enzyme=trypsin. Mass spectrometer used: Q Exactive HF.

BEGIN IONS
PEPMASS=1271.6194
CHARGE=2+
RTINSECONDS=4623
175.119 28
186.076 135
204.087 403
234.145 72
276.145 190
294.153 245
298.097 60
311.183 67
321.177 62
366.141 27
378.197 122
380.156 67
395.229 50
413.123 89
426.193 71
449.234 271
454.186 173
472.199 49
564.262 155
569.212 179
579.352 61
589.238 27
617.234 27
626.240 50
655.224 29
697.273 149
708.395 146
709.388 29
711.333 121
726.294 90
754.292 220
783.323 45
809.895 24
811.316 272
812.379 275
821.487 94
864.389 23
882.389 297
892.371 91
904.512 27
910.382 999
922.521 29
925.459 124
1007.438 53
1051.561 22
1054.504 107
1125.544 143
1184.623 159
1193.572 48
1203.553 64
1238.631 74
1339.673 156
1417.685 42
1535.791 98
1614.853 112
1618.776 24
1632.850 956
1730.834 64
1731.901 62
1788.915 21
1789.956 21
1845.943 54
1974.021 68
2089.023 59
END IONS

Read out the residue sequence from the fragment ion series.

The neutral mass is 2541.224 Da for the 2+ precursor at m/z 1271.6194.

y-ion ladder, read starting at the C-terminus, from H2O plus a proton (19.018):
y2 234.145: +215.127 = a gap that may be K + S (this step gives no order)
y3 321.177: +87.032 = S
y4 378.197: +57.020 = G
y5 449.234: +71.037 = A
y6 564.262: +115.028 = D
y7 711.333: +147.071 = F
y8 812.379: +101.046 = T
y9 925.459: +113.080 = L/I
y10 1054.504: +129.045 = E
y11 1125.544: +71.040 = A
y12 1238.631: +113.087 = L/I
y13 1339.673: +101.042 = T
y15 1535.791: +196.118 = a gap that may be P + V (this step gives no order)
y16 1632.850: +97.059 = P
y17 1731.901: +99.051 = V
y18 1788.915: +57.014 = G
y19 1845.943: +57.028 = G
y(n) 1974.021: +128.078 = a gap that may be K, or Q, or A + G (this step gives no order)
From the end of the y ladder to the whole peptide (MH+): 568.21 = a gap of unknown composition

Reading from the N-terminal end, the b series starts at a proton (1.007):
b(n) 294.153: +293.146 = a gap that may be H + R (this step gives no order)
b(n) 454.186: +160.033 = C(+57.02)
b(n) 569.212: +115.026 = possibly D
b(n) 626.240: +57.028 = G
b(n) 697.273: +71.033 = A
b(n) 754.292: +57.019 = G
b(n) 811.316: +57.024 = G
b(n) 910.382: +99.066 = V
b(n) 1007.438: +97.056 = P
b(n) 1203.553: +196.115 = a gap that may be P + V (this step gives no order)
b(n) 1417.685: +214.132 = a gap that may be L/I + T (this step gives no order)
b(n) 1730.834: +313.149 = a gap of unknown composition

From these steps alone: [293.146]C(+57.02)[115.026]GAGGVP[196.115]TLAELTFDAGS[215.127]. L is written for L/I.

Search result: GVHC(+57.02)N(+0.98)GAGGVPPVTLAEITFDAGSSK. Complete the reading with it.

293.146: GVH, 293.149 by calculation
115.026: N(+0.98), 115.027 by calculation
196.115: PV, 196.121 by calculation
215.127: SK, 215.127 by calculation
Whole peptide: calculated 2541.217 Da, measured 2541.224.

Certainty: 0.99
Assigned peaks:
mz,ion
234.145,y2
276.145,b3-18
294.153,b3
298.097,int HC(+57.02)
321.177,y3
378.197,y4
395.229,int PPVT
413.123,int HC(+57.02)N(+0.98)
426.193,a4
449.234,y5
454.186,b4
564.262,y6
569.212,b5
579.352,int PPVTLA
626.240,b6
697.273,b7
711.333,y7
726.294,a8
754.292,b8
783.323,a9
811.316,b9
812.379,y8
882.389,a10
892.371,b10-18
910.382,b10
925.459,y9
1007.438,b11
1054.504,y10
1125.544,y11
1193.572,y24^2
1203.553,b13
1238.631,y12
1339.673,y13
1417.685,b15
1535.791,y15
1614.853,y16-18
1632.850,y16
1730.834,b18
1731.901,y17
1788.915,y18
1845.943,y19
1974.021,y21
2089.023,y22